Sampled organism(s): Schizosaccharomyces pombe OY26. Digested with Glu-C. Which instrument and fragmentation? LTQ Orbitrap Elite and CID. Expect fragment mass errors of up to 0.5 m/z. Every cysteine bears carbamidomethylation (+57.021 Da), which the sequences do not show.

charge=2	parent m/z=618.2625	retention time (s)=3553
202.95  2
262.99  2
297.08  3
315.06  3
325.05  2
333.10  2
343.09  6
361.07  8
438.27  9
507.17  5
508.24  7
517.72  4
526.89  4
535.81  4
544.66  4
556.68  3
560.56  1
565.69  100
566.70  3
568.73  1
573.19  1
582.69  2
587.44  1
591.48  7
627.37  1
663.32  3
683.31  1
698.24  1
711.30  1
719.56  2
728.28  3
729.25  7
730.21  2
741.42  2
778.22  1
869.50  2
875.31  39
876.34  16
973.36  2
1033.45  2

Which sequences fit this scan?
SDGTPDRPFDE
Estimated probability: 99%

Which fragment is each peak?
565.69 [y(10)-18^2] | 875.31 [y(7)] | 876.34 [y(7) M+1] | 438.27 [y(7)^2] | 361.07 [b(4)] | 508.24 [y(9)-18^2] | 729.25 [b(7)] | 343.09 [b(4)-18] | 507.17 [y(4)] | 517.72 [y(9)^2] | 544.66 [b(10)^2] | 663.32 [y(5)] | 730.21 [b(7) M+1] | 973.36 [b(9)] | 573.19 [b(6)] | 711.30 [b(7)-18]